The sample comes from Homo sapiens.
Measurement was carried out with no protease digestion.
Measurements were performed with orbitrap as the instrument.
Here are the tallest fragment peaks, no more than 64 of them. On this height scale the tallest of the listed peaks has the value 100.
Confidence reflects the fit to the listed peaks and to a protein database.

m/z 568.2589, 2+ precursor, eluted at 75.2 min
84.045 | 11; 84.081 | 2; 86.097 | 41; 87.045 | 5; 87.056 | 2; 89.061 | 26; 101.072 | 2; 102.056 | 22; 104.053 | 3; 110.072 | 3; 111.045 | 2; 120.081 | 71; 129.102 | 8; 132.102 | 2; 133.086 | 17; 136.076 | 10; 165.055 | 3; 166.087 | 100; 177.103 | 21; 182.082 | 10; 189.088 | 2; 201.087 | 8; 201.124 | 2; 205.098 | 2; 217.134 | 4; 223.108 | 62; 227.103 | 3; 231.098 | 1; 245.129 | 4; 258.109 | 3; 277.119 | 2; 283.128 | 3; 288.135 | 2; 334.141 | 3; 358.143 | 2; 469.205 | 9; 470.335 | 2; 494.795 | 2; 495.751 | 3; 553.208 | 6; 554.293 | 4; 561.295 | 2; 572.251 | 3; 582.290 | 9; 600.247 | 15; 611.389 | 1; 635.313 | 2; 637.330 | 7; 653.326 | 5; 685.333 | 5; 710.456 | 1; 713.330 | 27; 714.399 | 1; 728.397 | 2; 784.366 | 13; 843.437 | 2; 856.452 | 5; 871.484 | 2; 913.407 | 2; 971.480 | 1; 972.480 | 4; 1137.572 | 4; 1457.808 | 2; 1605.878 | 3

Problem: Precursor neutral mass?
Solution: 1134.503 Da, where the mass equals 2 times (m/z − 1.00728).

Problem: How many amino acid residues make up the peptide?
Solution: 12 residues in total.

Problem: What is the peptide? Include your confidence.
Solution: MPEGGGALAEGF
Probability: 0.99
Lower-ranked matches: none

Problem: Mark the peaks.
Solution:
166.09	y1
120.08	imm. F
223.11	y2
86.10	imm. L/I
713.33	b8
102.06	imm. E
600.25	b7
784.37	b9
84.05	imm. E-H2O
469.21	int PEGGGA
201.09	int AE
685.33	a8
104.05	imm. M
334.14	y3-H2O
227.10	int PE
258.11	int AEG
572.25	a7
205.10	y2-H2O
358.14	b3
913.41	b10

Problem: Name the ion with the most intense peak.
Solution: m/z 166.087 corresponds to y1, i.e. the last residue (F), charge 1+.

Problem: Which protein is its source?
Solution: Mitofusin-2 (MFN2, O95140), residues 320 to 331.

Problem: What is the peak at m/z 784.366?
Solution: m/z 784.366 is assigned as b9, that is, the first 9 residues (MPEGGGALA), charge 1+.